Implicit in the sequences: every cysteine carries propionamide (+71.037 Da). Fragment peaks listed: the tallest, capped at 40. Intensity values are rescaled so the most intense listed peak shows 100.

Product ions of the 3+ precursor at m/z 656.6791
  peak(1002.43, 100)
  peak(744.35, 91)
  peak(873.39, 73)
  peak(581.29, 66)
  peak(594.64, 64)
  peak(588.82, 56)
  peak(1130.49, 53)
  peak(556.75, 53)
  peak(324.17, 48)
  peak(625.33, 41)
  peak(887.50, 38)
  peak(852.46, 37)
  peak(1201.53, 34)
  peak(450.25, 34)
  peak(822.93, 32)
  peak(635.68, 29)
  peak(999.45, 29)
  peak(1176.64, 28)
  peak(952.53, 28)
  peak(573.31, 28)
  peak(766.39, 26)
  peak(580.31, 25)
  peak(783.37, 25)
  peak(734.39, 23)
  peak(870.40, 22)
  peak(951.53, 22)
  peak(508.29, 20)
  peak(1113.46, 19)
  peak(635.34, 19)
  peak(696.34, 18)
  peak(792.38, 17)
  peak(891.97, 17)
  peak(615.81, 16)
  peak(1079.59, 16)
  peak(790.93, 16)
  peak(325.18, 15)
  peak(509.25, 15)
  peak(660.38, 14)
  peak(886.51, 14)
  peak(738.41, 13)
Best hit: SVHIAM[Oxidation]HPQVNIYSVTR (confidence 95%)
Modifications: oxidation on M6
Molecular formula: C86H138N26O25S
Share of listed intensity explained: 42%
Source protein: Fascin (FSCN1, Q16658)
Position in protein: 133-149
Measured neutral mass: 1967.015 Da
Peptide ends: one end was not made by the enzyme
Order taken from the database: S1-V2, M6-H7, Y13-R17
Assignments:
  peak(1002.43, 100) ?
  peak(744.35, 91) ?
  peak(873.39, 73) ?
  peak(581.29, 66) ?
  peak(594.64, 64) y15^3+
  peak(588.82, 56) y10^2+
  peak(1130.49, 53) ?
  peak(556.75, 53) ?
  peak(324.17, 48) b3
  peak(625.33, 41) y5
  peak(887.50, 38) ?
  peak(852.46, 37) y7
  peak(1201.53, 34) ?
  peak(450.25, 34) ?
  peak(822.93, 32) y14^2+
  peak(635.68, 29) parent-CH4SO^3+ M+1
  peak(999.45, 29) ?
  peak(1176.64, 28) y10
  peak(952.53, 28) ?
  peak(573.31, 28) ?
  peak(766.39, 26) y13^2+
  peak(580.31, 25) y10-NH3^2+
  peak(783.37, 25) ?
  peak(734.39, 23) y13-CH4SO^2+
  peak(870.40, 22) ?
  peak(951.53, 22) y8
  peak(508.29, 20) b5
  peak(1113.46, 19) ?
  peak(635.34, 19) parent-CH4SO^3+
  peak(696.34, 18) ?
  peak(792.38, 17) b7
  peak(891.97, 17) ?
  peak(615.81, 16) b11^2+
  peak(1079.59, 16) y9
  peak(790.93, 16) y14-CH4SO^2+
  peak(325.18, 15) ?
  peak(509.25, 15) b9^2+
  peak(660.38, 14) ?
  peak(886.51, 14) ?
  peak(738.41, 13) y6

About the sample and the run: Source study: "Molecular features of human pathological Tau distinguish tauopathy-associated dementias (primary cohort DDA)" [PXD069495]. The sample analysed here came from Homo sapiens. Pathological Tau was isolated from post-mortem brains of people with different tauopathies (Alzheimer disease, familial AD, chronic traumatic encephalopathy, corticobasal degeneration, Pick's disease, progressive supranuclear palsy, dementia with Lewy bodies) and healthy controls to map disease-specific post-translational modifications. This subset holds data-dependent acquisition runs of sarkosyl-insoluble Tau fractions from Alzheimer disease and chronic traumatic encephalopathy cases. The sample: material: cerebral cortex; clinical group: chronic traumatic encephalopathy; extract: sarkosyl-insoluble fraction. Cleavage enzyme: trypsin. Measured on timsTOF Pro.